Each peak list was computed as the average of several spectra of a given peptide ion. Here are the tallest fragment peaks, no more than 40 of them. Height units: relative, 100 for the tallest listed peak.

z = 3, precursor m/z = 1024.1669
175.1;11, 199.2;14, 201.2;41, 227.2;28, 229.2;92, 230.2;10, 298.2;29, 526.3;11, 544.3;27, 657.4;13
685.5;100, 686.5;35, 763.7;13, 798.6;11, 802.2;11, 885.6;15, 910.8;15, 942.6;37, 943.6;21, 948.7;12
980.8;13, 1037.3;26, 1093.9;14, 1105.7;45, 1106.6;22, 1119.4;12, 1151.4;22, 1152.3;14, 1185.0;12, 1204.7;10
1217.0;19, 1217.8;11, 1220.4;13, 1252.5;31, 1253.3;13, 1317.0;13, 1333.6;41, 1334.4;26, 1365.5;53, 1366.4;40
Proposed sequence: VELPEAMDILEIDHNM[Oxidation]VYGSIPAAAAER [98%]
Intensity explained: 66%; Residues the ladder does not order: V1-E2, D8-I9, E11-D13, H14-M16, P22-E27
Ions assigned: y1 at 175.1, y7 at 685.5, y8 at 798.6, y9 at 885.6, y10 at 942.6, y11 at 1105.7, y12 at 1204.7, y15^2+ at 802.2, y18^2+ at 980.8, y19^2+ at 1037.3, y21^2+ at 1151.4, y22^2+ at 1217.0, y23^2+ at 1252.5, y24^2+ at 1317.0, y25^2+ at 1365.5, y25^3+ at 910.8, b2 at 229.2, a2 at 201.2, y20^2+ or b19^2+ at 1093.9, y7 isotope at 686.5, y10 isotope at 943.6, y11 isotope at 1106.6

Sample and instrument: The sample comes from Zea mays. Frag. method: HCD. Fragments were measured at unit resolution, so match them within 0.5 m/z.